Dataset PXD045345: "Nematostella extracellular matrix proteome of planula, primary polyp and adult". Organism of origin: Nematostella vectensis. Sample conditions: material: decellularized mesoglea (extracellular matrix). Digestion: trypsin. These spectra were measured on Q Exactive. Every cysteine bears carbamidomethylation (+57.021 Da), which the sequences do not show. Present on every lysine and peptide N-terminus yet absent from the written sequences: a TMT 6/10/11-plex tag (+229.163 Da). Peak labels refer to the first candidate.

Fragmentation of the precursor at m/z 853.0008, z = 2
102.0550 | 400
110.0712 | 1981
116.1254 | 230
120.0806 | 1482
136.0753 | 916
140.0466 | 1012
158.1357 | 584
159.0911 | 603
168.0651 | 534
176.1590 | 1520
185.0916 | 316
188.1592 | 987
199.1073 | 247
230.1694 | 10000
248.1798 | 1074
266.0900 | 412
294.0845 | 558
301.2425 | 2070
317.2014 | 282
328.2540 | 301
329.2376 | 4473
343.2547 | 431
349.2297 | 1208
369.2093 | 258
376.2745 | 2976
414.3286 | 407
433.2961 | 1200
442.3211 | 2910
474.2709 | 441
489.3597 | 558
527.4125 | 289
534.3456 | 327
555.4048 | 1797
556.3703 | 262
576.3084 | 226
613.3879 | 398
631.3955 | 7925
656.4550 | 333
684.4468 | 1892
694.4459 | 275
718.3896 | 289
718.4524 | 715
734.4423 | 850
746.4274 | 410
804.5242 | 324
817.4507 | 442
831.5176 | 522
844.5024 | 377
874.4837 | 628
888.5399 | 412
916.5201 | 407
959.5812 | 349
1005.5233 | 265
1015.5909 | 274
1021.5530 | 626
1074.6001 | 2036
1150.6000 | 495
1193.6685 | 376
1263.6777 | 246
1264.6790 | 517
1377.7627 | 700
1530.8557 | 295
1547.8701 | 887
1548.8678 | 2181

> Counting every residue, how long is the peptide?
Residue count: 12.

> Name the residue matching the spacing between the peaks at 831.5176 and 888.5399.
With a residue mass of 57.0215, glycine (G) matches the gap of 57.0223.

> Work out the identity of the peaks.
376.2745 is y1 +K | 433.2961 is y2 +G | 534.3456 is y3 +T | 631.3955 is y4 +P | 746.4274 is y5 +D | 817.4507 is y6 +A | 874.4837 is y7 +G | 1021.5530 is y8 +F | 1150.6000 is y9 +E | 1263.6777 is y10 +L | 329.2376 is b1 +V | 442.3211 is b2 +L | 555.4048 is b3 +L | 684.4468 is b4 +E | 831.5176 is b5 +F | 888.5399 is b6 +G | 959.5812 is b7 +A | 1074.6001 is b8 +D | 613.3879 is y4-H2O | 301.2425 is a1 | 414.3286 is a2 | 527.4125 is a3 | 656.4550 is a4 | 199.1073 is internal PT | 102.0550 is immonium E | 120.0806 is immonium F | 230.1694 is cleaved tag

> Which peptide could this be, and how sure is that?
VLLEFGADPTGK
ID confidence: 0.99

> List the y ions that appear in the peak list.
y1, y2, y3, y4, y5, y6, y7, y8, y9 and y10.

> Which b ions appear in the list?
b1, b2, b3, b4, b5, b6, b7 and b8.

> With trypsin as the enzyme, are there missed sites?
The peptide contains none.

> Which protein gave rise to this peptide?
Myotrophin (NEMVEDRAFT_v1g236771, A7RZ60), residues 95 to 106.